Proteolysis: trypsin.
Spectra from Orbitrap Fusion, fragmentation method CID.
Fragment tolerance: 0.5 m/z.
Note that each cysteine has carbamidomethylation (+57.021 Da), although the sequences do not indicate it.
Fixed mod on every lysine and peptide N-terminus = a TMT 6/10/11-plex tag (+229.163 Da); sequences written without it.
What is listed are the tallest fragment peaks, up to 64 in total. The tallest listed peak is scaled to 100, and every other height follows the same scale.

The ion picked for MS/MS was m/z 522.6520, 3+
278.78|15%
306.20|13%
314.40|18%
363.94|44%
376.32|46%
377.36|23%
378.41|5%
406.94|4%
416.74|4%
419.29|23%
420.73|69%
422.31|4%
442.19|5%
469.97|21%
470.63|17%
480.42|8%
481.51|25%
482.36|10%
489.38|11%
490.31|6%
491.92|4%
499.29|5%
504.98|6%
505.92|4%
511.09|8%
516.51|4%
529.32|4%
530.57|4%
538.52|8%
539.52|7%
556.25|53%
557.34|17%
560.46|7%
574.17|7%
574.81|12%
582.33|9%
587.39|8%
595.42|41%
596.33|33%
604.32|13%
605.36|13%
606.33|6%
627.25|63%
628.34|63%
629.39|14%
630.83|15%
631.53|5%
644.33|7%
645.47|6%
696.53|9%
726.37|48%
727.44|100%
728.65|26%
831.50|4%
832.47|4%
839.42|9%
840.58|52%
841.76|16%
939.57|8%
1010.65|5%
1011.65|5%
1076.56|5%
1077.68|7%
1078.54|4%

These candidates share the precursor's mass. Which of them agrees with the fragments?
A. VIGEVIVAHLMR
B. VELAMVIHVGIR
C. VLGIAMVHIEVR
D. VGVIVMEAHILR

Choice A, VIGEVIVAHLMR. For the b and y ions, the match counts are 21 for A, 1 for B, 6 for C and 2 for D.

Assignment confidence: 99%
Assignments: 306.20 y2 +MR, 419.29 y3 +L, 556.25 y4 +H, 278.78 y4++, 627.25 y5 +A, 314.40 y5++, 726.37 y6 +V, 363.94 y6++, 839.42 y7 +I, 469.97 y8++ +V, 442.19 b2 +VI, 499.29 b3 +G, 727.44 b5 +EV, 840.58 b6 +I, 939.57 b7 +V, 470.63 b7++, 1010.65 b8 +A, 574.81 b9++ +H, 630.83 b10++ +L, 696.53 b11++ +M, 420.73 b6++ or y7++, 557.34 y4 isotope, 841.76 b6 isotope